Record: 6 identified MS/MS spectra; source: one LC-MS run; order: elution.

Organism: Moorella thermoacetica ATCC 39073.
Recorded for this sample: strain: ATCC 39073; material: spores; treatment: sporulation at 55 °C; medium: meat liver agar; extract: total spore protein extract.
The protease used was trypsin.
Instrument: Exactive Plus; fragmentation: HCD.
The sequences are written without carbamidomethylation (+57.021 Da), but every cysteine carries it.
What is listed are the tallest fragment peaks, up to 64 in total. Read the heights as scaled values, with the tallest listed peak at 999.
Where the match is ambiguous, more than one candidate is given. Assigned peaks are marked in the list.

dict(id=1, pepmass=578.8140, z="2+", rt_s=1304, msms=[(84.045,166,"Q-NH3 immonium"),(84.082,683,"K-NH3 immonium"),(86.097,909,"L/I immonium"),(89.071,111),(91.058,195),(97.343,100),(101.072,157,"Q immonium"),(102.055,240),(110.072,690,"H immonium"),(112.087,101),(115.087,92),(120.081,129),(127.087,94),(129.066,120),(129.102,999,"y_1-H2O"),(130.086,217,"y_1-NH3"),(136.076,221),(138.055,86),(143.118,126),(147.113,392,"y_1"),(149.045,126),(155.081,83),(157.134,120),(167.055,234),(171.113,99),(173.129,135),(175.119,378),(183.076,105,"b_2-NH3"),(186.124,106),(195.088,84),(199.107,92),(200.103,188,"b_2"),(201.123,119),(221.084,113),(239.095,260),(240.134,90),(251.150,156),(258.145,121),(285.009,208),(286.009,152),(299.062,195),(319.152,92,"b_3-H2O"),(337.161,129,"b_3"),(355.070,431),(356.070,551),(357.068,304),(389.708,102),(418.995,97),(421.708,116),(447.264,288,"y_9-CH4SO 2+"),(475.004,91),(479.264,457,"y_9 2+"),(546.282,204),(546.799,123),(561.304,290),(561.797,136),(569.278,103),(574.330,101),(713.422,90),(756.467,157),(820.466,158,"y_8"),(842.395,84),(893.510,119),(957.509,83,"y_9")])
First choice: AQHGVSVM[+15.9949]AIK, fairly high
Modified residues: oxidation on M8; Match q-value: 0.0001; Residues whose order the peaks leave open: A1-Q2, G4-I10

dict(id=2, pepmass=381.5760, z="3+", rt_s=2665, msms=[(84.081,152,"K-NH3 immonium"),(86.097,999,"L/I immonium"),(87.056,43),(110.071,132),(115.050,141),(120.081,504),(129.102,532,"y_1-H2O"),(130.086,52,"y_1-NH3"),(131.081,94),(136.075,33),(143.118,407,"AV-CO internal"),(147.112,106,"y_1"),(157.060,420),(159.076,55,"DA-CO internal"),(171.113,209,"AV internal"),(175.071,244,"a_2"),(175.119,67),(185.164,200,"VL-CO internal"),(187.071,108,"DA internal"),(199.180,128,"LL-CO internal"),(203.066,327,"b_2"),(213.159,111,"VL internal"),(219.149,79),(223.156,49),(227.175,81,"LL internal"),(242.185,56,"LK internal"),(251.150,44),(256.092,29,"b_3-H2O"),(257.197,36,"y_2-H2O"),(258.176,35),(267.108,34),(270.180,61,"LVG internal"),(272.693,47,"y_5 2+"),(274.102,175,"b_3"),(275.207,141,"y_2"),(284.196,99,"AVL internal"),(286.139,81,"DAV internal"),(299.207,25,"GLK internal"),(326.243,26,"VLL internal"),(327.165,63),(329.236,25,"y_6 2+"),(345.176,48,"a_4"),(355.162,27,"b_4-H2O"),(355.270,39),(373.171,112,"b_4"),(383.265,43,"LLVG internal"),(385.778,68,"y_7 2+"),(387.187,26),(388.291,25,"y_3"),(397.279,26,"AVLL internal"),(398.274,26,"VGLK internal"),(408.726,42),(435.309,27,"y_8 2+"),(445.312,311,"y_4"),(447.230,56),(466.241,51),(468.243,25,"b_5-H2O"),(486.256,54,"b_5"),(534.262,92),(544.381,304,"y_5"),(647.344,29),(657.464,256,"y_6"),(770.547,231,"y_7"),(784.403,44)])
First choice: SDAVLLVGLKK, high
Modified residues: none; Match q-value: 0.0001; Residues whose order the peaks leave open: S1-D2

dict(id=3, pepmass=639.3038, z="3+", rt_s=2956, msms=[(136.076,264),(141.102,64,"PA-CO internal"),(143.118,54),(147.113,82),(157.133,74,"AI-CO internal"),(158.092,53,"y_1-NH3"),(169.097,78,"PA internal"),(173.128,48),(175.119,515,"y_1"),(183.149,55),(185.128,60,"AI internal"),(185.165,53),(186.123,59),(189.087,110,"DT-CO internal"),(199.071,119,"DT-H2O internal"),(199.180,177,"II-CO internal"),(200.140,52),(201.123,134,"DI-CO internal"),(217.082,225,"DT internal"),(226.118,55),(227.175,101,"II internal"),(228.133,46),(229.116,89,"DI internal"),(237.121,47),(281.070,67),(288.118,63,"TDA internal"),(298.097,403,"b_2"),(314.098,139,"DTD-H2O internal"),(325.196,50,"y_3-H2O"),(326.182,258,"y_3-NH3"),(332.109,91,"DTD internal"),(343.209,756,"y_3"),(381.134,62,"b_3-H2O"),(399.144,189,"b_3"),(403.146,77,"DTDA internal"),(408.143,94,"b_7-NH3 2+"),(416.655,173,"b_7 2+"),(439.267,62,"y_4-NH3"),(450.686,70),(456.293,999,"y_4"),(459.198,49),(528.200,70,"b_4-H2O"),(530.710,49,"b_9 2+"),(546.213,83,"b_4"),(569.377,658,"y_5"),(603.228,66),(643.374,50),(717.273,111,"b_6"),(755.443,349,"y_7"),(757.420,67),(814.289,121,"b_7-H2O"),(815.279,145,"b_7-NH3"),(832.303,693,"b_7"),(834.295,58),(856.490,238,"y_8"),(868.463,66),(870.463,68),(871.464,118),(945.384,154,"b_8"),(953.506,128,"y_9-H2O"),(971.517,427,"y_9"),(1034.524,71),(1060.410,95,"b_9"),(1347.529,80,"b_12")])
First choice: CHTFGNDIDTDAIIPAR, high
Modified residues: only the fixed ones; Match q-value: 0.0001; Residues whose order the peaks leave open: C1-H2, G5-N6, D11-A12, P15-A16

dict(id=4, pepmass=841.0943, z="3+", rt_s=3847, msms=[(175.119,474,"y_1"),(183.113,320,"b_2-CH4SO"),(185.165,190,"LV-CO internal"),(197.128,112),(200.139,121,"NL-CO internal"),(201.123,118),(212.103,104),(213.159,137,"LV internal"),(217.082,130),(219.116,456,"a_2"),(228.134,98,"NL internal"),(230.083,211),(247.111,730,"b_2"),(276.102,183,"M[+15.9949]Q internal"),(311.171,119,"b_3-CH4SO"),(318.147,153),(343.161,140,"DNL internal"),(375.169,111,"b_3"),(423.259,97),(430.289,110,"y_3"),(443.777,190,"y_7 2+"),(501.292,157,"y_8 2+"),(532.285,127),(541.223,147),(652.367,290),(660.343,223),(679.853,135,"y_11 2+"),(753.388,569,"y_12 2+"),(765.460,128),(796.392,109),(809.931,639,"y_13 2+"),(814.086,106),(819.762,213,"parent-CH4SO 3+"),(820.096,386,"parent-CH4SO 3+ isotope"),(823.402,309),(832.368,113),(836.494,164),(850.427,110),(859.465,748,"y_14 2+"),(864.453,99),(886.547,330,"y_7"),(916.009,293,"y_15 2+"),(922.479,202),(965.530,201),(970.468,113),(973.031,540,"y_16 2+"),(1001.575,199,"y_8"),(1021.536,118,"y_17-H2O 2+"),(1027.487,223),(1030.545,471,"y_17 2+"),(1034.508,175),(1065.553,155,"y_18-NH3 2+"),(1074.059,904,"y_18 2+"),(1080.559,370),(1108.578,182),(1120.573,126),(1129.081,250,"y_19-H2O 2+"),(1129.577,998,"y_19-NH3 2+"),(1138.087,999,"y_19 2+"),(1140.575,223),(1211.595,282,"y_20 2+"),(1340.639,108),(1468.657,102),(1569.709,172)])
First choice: VM[+15.9949]QSDNLVIFNQDDLITEVRR, high
Modified residues: oxidation on M2; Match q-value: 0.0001; Residues whose order the peaks leave open: N11-D13, L15-E18, V19-R20

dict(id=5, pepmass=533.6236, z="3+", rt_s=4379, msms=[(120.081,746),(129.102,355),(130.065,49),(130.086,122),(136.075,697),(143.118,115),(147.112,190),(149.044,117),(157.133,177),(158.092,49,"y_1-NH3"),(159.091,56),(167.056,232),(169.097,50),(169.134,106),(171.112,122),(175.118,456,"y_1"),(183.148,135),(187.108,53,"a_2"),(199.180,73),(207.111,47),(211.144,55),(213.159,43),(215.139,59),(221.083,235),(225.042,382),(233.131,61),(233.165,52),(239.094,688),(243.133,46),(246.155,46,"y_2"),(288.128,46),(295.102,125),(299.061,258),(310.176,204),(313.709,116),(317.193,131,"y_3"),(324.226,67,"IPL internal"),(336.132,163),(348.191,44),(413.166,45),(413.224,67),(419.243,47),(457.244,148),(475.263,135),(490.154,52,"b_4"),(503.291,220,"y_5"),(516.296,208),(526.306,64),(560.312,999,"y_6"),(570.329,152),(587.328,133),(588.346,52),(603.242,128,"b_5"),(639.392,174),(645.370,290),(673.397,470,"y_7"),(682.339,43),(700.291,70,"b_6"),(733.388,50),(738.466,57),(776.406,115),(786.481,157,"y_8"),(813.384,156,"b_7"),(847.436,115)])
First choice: VDDCIPLLLGSVAAR, high
Modified residues: only the fixed ones; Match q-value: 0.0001; Residues whose order the peaks leave open: V1-C4, S11-V12

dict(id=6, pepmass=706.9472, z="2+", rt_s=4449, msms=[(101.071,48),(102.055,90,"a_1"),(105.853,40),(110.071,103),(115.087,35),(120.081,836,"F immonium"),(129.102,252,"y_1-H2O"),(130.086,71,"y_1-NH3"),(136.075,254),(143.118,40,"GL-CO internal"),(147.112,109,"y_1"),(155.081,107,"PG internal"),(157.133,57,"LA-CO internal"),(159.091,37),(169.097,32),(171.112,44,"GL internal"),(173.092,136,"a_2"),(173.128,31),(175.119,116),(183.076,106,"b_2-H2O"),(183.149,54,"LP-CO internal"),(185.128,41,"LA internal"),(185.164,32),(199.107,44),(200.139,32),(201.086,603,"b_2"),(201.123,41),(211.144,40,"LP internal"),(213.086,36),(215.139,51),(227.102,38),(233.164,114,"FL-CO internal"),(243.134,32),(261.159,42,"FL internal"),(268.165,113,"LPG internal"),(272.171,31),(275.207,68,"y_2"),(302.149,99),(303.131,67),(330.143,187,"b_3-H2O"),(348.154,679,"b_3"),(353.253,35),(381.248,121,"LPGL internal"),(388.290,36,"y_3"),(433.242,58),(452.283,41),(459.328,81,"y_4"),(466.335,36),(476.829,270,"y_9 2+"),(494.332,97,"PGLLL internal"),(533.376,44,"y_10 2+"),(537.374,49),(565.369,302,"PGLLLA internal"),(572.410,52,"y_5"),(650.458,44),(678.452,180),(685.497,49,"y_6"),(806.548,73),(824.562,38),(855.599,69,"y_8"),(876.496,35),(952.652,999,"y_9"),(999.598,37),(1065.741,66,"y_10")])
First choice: EAFLPGLLLAIKK, high
Modified residues: none; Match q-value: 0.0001; Residues whose order the peaks leave open: E1-A2, G6-L7